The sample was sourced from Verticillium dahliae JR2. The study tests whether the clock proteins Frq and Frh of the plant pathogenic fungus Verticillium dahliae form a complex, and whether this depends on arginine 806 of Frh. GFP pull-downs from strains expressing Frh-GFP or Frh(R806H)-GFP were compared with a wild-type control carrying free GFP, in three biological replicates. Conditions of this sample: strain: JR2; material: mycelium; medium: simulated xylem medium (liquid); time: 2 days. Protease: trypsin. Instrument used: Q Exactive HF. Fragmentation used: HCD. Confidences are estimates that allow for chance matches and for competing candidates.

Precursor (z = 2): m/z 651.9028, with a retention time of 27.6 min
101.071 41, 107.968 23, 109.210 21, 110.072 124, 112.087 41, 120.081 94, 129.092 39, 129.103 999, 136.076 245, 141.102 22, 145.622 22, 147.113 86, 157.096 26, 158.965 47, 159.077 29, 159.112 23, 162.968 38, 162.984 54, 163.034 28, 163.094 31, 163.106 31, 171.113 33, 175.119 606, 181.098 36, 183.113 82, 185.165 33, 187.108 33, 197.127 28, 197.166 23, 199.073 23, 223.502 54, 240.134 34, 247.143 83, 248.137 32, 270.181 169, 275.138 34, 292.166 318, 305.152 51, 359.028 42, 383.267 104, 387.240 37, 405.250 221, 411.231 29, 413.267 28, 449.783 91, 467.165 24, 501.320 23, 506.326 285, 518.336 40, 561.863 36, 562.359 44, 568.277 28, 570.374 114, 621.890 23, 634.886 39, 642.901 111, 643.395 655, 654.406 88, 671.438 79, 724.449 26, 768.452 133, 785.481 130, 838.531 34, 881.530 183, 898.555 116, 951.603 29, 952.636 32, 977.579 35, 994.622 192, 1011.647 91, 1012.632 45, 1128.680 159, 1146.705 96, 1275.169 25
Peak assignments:
m/z 175.12: y1 +R
m/z 501.32: y4 +AVR
m/z 671.44: y6 +GL
m/z 785.48: y7 +N
m/z 898.56: y8 +L
m/z 449.78: y8²⁺
m/z 1011.65: y9 +L
m/z 506.33: y9²⁺
m/z 570.37: y10²⁺ +K
m/z 292.17: b2 +YK
m/z 405.25: b3 +L
m/z 518.34: b4 +L
m/z 1128.68: b10
m/z 413.27: y3-NH3
m/z 654.41: y6-NH3
m/z 768.45: y7-NH3
m/z 881.53: y8-NH3
m/z 994.62: y9-NH3
m/z 561.86: y10-NH3²⁺
m/z 275.14: b2-NH3
m/z 387.24: b3-H2O
m/z 642.90: p-H2O²⁺
m/z 643.40: p-NH3²⁺
m/z 171.11: internal-GL
m/z 112.09: immonium R-NH3
m/z 136.08: immonium Y
m/z 562.36: y10-NH3²⁺ M+1
Top hit: YKLLNGLAVRR
How sure: 99%
Alternatives: -
Mods: none
Calculated mass: 1301.7932 Da
Precursor mass error: -1.6 ppm
Explained intensity: 57%
Species: Verticillium dahliae
Measured neutral mass: 1301.791 Da